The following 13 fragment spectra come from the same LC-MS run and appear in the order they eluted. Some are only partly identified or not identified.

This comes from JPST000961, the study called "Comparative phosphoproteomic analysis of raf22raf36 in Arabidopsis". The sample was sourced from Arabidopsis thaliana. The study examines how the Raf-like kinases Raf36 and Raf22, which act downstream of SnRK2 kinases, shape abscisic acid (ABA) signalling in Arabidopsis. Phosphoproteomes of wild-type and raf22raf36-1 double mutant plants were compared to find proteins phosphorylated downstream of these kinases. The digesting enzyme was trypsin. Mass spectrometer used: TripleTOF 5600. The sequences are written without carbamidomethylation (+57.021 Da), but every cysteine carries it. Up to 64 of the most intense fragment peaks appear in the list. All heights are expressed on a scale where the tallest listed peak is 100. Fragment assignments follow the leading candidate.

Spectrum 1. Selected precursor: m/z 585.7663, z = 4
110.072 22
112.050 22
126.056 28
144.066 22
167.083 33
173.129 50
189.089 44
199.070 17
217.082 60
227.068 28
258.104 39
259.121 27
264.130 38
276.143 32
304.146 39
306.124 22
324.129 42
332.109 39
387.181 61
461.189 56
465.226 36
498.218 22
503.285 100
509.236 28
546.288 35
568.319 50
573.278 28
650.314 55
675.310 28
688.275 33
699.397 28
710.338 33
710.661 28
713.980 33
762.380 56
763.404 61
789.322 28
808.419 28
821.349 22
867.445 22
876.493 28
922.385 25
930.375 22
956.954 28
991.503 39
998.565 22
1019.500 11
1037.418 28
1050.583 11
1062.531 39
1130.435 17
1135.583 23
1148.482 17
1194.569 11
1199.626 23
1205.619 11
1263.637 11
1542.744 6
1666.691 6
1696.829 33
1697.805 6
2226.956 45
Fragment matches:
- y4, 503.285
- y5, 650.314
- y6, 763.404
- y7, 876.493
- y8, 991.503
- y9, 1062.531
- y10, 1199.626
- y18^3, 713.980
- y19, 2226.956
- b14^2, 789.322
- y3-NH3, 387.181
- y15-H3PO4, 1696.829
- y17-H3PO4^2, 956.954
- a2, 173.129
- internal-HAD, 324.129
- internal-SED, 332.109
- internal-HHAD, 461.189
- internal-PHHH, 509.236
- immonium H, 110.072
Assignment: LSEDTGS(ph)PHHHADILM(ox)VQEK - 80%; or LS(ph)EDTGSPHHHADILM(ox)VQEK - 10%; or LSEDT(ph)GSPHHHADILM(ox)VQEK - 5%
Precursor neutral mass: 2339.036 Da

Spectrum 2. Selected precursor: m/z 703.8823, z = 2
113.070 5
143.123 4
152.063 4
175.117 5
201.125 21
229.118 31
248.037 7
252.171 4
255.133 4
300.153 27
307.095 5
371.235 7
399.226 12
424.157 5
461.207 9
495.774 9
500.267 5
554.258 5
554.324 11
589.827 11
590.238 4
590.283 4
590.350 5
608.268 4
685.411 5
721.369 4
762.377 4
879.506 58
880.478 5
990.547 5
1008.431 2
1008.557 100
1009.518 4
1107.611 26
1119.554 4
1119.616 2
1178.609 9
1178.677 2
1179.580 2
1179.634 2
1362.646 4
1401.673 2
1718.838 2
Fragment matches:
- y1, 175.117
- y7, 879.506
- y8, 1008.557
- y9, 1107.611
- b3, 300.153
- b4, 399.226
- y8-H2O, 990.547
- y8-H2O^2, 495.774
- internal-TV, 201.125
- internal-EV, 229.118
Assignment: VAEVEKFTQTVR - 60%; or VEAVEKFTQTVR - 25%
Precursor neutral mass: 1405.750 Da

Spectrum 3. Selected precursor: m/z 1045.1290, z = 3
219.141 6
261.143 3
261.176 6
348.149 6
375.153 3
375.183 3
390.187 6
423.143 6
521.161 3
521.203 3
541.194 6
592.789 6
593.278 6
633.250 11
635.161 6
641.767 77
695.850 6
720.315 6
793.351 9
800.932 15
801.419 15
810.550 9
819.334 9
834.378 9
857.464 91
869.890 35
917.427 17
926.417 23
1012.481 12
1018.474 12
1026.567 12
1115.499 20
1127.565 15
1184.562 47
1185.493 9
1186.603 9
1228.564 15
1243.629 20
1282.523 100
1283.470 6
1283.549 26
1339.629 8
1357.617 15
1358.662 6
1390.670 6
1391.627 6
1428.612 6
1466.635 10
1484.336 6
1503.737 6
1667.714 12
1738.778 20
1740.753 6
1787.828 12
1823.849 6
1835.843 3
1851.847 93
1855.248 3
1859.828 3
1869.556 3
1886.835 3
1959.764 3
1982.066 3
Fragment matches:
- y8, 793.351
- y10, 1018.474
- y11, 1185.493
- y12, 1282.523
- y12^2, 641.767
- y14, 1466.635
- b11, 1228.564
- b12, 1357.617
- b14, 1667.714
- b14^2, 834.378
- b15, 1738.778
- b15^2, 869.890
- b16, 1851.847
- b16^2, 926.417
- y12-H3PO4, 1184.562
- y12-H3PO4^2, 592.789
- y12-NH3^2, 633.250
- b7-H2O, 720.315
- b12-H2O, 1339.629
- b16-CH4SO, 1787.828
- b16-H2O^2, 917.427
- b25-NH3^2, 1428.612
- a16, 1823.849
- precursor-H3PO4^3, 1012.481
- internal-TEYM(ox), 541.194
Assignment: TVDDGIHELFTEYM(ox)ALPS(ph)PQNTTSEGGK - 80%; or TVDDGIHELFTEYM(ox)ALPSPQNTTS(ph)EGGK - 5%; or none of these - 15%
Precursor neutral mass: 3132.365 Da

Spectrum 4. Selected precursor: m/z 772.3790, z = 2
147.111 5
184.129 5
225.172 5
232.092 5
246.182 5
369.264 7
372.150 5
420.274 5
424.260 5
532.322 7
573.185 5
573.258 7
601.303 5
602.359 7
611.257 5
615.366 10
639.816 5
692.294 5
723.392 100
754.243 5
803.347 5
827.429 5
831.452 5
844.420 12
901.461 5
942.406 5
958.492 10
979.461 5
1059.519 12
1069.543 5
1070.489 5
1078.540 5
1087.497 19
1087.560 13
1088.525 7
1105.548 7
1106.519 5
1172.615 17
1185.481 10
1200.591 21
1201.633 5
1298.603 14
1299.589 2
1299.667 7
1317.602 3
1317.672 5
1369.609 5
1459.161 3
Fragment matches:
- y1, 147.111
- y2, 246.182
- y6, 602.359
- b3, 369.264
- b4, 532.322
- b7, 942.406
- b10, 1185.481
- b11, 1298.603
- b5-H3PO4, 615.366
- b7-H3PO4, 844.420
- b8-H3PO4, 901.461
- b9-H3PO4, 958.492
- b10-H3PO4, 1087.497
- b11-H3PO4, 1200.591
- b12-H3PO4, 1299.667
- precursor-H3PO4^2, 723.392
Assignment: RLVYT(ph)NDGGEIVK - 99%
Chemical formula: C64H107N18O24P
Calculated monoisotopic mass: 1542.7443 Da
Bond coverage: 6 of 12
Precursor neutral mass: 1542.743 Da

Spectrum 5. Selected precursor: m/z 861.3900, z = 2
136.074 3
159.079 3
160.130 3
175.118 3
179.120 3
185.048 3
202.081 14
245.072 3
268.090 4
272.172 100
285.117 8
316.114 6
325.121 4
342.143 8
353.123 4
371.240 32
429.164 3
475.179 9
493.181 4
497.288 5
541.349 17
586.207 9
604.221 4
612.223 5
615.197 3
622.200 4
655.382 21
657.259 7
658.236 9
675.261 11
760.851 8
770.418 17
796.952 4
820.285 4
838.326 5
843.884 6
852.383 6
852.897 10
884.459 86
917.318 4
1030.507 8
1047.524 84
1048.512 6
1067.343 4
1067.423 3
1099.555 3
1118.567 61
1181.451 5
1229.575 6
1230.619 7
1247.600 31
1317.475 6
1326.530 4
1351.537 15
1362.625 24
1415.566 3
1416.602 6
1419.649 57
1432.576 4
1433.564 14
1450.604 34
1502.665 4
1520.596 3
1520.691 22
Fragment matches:
- y1, 175.118
- y2, 272.172
- y3, 371.240
- y5, 541.349
- y6, 655.382
- y7, 770.418
- y8, 884.459
- y9, 1047.524
- y10, 1118.567
- y11, 1247.600
- y12, 1362.625
- y13, 1419.649
- y14, 1520.691
- y14^2, 760.851
- b2, 202.081
- b5, 475.179
- b6, 604.221
- b7, 675.261
- b8, 838.326
- b11, 1181.451
- b13, 1351.537
- b14, 1450.604
- y9-NH3, 1030.507
- y11-H2O, 1229.575
- y14-H2O, 1502.665
- b3-H2O, 285.117
- b4-H2O, 342.143
- b6-H2O, 586.207
- b7-H2O, 657.259
- b7-NH3, 658.236
- b14-H2O, 1432.576
- b14-NH3, 1433.564
- precursor-H2O^2, 852.383
- internal-DEA, 316.114
- immonium Y, 136.074
Assignment: NSTGDEAYNDNGLVPR - 99%
Chemical formula: C70H108N22O29
Calculated monoisotopic mass: 1720.7653 Da
Bond coverage: 13 of 15
Precursor neutral mass: 1720.765 Da

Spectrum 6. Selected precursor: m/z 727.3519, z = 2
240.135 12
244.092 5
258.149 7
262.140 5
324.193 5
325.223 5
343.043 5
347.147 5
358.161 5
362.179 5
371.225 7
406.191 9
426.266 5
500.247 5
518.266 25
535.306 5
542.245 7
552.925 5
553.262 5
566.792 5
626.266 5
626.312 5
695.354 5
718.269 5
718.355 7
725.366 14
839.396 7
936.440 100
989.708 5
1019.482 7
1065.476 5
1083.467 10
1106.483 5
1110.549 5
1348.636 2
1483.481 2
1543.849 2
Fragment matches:
- y2, 262.140
- y4, 406.191
- y6, 626.266
- y8, 839.396
- y9, 936.440
- y10, 1083.467
- y10^2, 542.245
- b3, 258.149
- b4, 371.225
- b5, 518.266
- y10-CH4SO, 1019.482
- y10-H2O, 1065.476
- b3-H2O, 240.135
- b5-H2O, 500.247
- precursor-CH4SO^2, 695.354
- precursor-H2O^2, 718.355
Assignment: GVTLM(ox)PNVGYGSDK - 99%
Chemical formula: C62H100N16O22S
Calculated monoisotopic mass: 1452.6919 Da
Bond coverage: 7 of 13
Precursor neutral mass: 1452.689 Da

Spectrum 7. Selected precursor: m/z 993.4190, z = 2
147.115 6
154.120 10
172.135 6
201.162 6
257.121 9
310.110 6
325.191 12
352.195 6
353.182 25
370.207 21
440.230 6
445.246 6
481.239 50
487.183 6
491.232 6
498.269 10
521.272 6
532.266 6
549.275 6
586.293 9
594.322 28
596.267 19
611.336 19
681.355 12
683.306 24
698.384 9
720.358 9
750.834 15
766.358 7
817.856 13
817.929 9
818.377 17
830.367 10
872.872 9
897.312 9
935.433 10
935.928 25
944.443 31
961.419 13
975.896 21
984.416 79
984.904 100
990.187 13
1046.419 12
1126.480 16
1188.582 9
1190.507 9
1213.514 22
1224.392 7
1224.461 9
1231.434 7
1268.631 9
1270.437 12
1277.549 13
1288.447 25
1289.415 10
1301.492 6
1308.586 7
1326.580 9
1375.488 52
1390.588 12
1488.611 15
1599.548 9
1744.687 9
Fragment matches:
- y1, 147.115
- y5, 596.267
- y6, 683.306
- y7, 830.367
- y10, 1231.434
- y11, 1288.447
- y12, 1375.488
- y16, 1744.687
- b4, 370.207
- b5, 498.269
- b7, 698.384
- b13, 1390.588
- y4-H2O, 491.232
- y9-H3PO4, 1046.419
- y11-CH4SO, 1224.461
- y11-H2O, 1270.437
- b4-H2O, 352.195
- b4-NH3, 353.182
- b5-NH3, 481.239
- b6-NH3, 594.322
- b7-NH3, 681.355
- precursor-H3PO4^2, 944.443
- precursor-CH4SO^2, 961.419
- precursor-H2O^2, 984.416
- precursor-NH3^2, 984.904
Assignment: QLGAQLSGSM(ox)S(ph)FSSQM(ox)SK - 80%; or QLGAQLSGS(ph)M(ox)SFSSQM(ox)SK - 15%
Precursor neutral mass: 1984.823 Da

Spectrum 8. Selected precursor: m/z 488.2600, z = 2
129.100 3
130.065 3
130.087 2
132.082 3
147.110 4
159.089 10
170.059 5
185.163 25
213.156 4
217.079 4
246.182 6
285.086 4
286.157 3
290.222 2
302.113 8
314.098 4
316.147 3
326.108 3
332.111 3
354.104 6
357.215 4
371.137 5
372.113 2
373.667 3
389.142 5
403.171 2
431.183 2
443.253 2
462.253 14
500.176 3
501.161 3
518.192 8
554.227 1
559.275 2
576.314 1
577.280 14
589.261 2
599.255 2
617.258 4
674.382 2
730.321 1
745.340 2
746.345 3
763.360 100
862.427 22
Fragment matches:
- y1, 147.110
- y2, 246.182
- y4, 462.253
- y5, 577.280
- y6, 763.360
- y7, 862.427
- b2, 213.156
- y1-H2O, 129.100
- y1-NH3, 130.087
- y3-H2O, 357.215
- y5-H2O, 559.275
- y6-H2O, 745.340
- y6-NH3^2, 373.667
- a2, 185.163
- internal-SE, 217.079
- internal-WD, 302.113
- internal-SEV, 316.147
- internal-WDS, 389.142
- immonium W, 159.089
Assignment: IVWDSEVK - 99%
Chemical formula: C45H70N10O14
Calculated monoisotopic mass: 974.5073 Da
Bond coverage: 6 of 7
Precursor neutral mass: 974.505 Da

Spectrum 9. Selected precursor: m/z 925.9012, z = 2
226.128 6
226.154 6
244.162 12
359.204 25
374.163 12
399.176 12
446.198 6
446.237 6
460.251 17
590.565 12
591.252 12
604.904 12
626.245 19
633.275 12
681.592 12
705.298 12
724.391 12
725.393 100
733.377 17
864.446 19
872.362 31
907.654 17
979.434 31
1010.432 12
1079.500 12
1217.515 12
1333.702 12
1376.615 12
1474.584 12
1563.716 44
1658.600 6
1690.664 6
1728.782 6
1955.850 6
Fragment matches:
- y3, 359.204
- y4, 460.251
- y7, 725.393
- y9, 979.434
- y15, 1563.716
- b7, 626.245
- y15-H3PO4^2, 733.377
- b15-H2O, 1474.584
Assignment: GDDPGPSFVSS(ph)PPATPSR - 75%; or GDDPGPSFVS(ph)SPPATPSR - 15%
Precursor neutral mass: 1849.788 Da

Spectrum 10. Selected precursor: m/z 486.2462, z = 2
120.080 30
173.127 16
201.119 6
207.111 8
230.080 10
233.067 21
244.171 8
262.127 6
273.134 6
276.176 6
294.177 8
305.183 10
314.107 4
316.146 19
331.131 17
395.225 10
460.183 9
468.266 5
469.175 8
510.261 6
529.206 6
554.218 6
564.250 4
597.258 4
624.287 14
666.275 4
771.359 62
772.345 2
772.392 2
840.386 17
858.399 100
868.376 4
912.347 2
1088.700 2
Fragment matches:
- y2, 294.177
- y3, 395.225
- y4, 510.261
- y5, 624.287
- y6, 771.359
- y7, 858.399
- b2, 201.119
- y7-H2O, 840.386
- a2, 173.127
- immonium F, 120.080
Assignment: ISFNDTFK - 99%
Chemical formula: C45H66N10O14
Calculated monoisotopic mass: 970.4760 Da
Bond coverage: 6 of 7
Precursor neutral mass: 970.478 Da

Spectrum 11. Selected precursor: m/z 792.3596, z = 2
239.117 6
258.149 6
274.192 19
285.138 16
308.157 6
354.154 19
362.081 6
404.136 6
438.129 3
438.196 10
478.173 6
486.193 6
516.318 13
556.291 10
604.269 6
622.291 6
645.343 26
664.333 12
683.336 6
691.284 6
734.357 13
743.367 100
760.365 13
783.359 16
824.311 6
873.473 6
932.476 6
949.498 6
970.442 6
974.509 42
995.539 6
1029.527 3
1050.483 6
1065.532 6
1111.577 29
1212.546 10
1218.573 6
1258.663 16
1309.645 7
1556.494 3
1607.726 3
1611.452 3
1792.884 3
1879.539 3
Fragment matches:
- y2, 274.192
- y4, 516.318
- y7, 873.473
- y8, 974.509
- y9, 1111.577
- y9^2, 556.291
- y10, 1258.663
- y11-H3PO4^2, 664.333
- b9-H3PO4, 970.442
- b11-H3PO4, 1212.546
- precursor-H3PO4^2, 743.367
- precursor-H2O^2, 783.359
- internal-HT, 239.117
- internal-FH, 285.138
Assignment: SAS(ph)FHTLDELEVR - 55%; or S(ph)ASFHTLDELEVR - 45%
Precursor neutral mass: 1582.705 Da

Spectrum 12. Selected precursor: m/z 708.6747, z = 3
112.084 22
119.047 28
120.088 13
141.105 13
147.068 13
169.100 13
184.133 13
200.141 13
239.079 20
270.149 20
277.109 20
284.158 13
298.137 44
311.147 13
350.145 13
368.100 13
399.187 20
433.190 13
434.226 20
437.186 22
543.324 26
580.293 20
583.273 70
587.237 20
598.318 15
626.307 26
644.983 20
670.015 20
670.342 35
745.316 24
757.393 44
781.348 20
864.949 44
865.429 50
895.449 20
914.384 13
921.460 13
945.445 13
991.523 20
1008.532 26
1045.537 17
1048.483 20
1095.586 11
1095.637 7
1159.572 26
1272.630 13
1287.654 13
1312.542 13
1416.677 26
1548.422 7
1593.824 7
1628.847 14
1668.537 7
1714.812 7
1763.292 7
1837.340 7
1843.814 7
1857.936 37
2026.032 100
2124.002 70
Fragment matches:
- y5, 583.273
- y10, 1159.572
- y10^2, 580.293
- y11, 1287.654
- y13^2, 757.393
- y15^2, 864.949
- y16, 1857.936
- b2-H3PO4, 169.100
- b3-H3PO4, 298.137
- b4-H3PO4, 399.187
- b6-H3PO4, 626.307
- a2, 239.079
- precursor, 2124.002
- internal-PDH, 350.145
Assignment: S(ph)VETNILQSLM(ox)TKPDHSK - 90%
Chemical formula: C86H147N24O34PS
Calculated monoisotopic mass: 2122.9970 Da
Bond coverage: 6 of 17
Precursor neutral mass: 2123.002 Da

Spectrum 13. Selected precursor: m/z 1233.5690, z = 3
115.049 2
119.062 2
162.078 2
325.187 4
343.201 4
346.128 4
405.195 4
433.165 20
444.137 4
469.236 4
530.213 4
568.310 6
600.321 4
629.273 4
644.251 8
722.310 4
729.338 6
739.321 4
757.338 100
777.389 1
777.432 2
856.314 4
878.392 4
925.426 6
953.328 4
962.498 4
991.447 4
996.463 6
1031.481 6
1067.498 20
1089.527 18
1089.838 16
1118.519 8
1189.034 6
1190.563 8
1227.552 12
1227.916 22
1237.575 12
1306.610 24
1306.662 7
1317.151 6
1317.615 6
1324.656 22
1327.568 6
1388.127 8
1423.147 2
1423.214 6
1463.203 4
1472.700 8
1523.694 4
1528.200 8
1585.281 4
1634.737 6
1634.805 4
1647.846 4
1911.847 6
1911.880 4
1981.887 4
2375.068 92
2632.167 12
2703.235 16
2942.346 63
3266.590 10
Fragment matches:
- y8, 856.314
- y13, 1327.568
- y19, 1911.880
- y23, 2375.068
- y24^2, 1237.575
- y26, 2632.167
- y27, 2703.235
- y29^2, 1423.147
- y30, 2942.346
- y31^2, 1528.200
- y33, 3266.590
- y36^3, 1190.563
- b3, 346.128
- b4, 433.165
- b5, 530.213
- b6, 644.251
- b7, 757.338
- b9, 925.426
- b10, 996.463
- b11, 1067.498
- b14, 1324.656
- b20, 1981.887
- b20^2, 991.447
- b7-H2O, 739.321
- b14-H2O, 1306.610
- b21-NH3^2, 1031.481
- a7, 729.338
- precursor-H2O^3, 1227.552
- precursor-NH3^3, 1227.916
- internal-PNL, 325.187
- internal-VTAA, 343.201
Assignment: (ac)-SSESPNLPAAAGTVPDNHPPPPPVVTAAEAGSDDS(ph)PK - 75%; or (ac)-SSESPNLPAAAGTVPDNHPPPPPVVTAAEAGS(ph)DDSPK - 15%
Precursor neutral mass: 3697.685 Da